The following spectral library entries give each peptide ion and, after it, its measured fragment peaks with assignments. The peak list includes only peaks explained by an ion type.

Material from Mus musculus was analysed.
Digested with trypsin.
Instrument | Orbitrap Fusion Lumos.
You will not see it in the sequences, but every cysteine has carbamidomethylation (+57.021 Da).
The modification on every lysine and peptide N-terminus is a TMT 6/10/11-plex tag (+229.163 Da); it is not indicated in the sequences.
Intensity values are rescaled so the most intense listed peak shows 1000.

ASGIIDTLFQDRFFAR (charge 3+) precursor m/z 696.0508
```text
230.171; 1000 <intact tag>
558.346; 842 <b4>
786.457; 623 <b6>
175.119; 577 <y1>
120.081; 510 <imm. F>
445.262; 462 <b3>
651.346; 412 <y10++ isotope>
650.845; 321 <y10++>
530.351; 310 <a4>
348.701; 275 <y5++>
1069.523; 248 <y8-NH3>
540.294; 208 <y4>
671.430; 194 <b5>
887.505; 185 <b7>
922.455; 175 <y7-NH3>
301.208; 170 <b1>
679.369; 168 <y5-NH3>
273.213; 141 <a1>
794.396; 137 <y6-NH3>
869.495; 111 <b7-H2O>
229.119; 111 <internal ID>
1399.685; 102 <y11-NH3 isotope>
158.093; 102 <y1-NH3>
388.240; 87 <b2>
258.145; 85 <internal SGI>
393.225; 83 <y3>
1398.684; 74 <y11-NH3>
```
Match confidence: very high, 99%

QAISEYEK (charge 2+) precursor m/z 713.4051
```text
230.171; 1000 <intact tag>
376.277; 345 <y1>
429.267; 190 <b2>
358.230; 184 <b1>
884.457; 100 <y5>
542.351; 98 <b3>
136.076; 84 <imm. Y>
330.235; 75 <a1>
505.320; 65 <y2>
758.425; 60 <b5>
629.384; 55 <b4>
668.383; 55 <y3>
401.272; 51 <a2>
1050.532; 45 <b7>
1068.572; 40 <y7>
730.431; 27 <a5>
514.358; 26 <a3>
997.541; 25 <y6>
```
Match confidence: very high, 99%

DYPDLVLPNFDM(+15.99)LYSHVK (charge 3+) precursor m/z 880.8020
```text
720.341; 1000 <b4>
230.171; 938 <intact tag>
376.277; 856 <y1>
932.493; 720 <b6>
833.425; 679 <b5>
699.435; 391 <y4>
475.345; 333 <y2>
508.262; 305 <b2>
345.198; 287 <b1>
136.076; 265 <imm. Y>
120.081; 265 <imm. F>
1045.579; 243 <b7>
612.404; 205 <y3>
212.103; 201 <internal PN>
474.198; 146 <internal PNFD>
862.498; 131 <y5>
326.173; 110 <internal PDL>
225.099; 90 <internal SH>
904.501; 88 <a6>
```
Match confidence: very high, 99%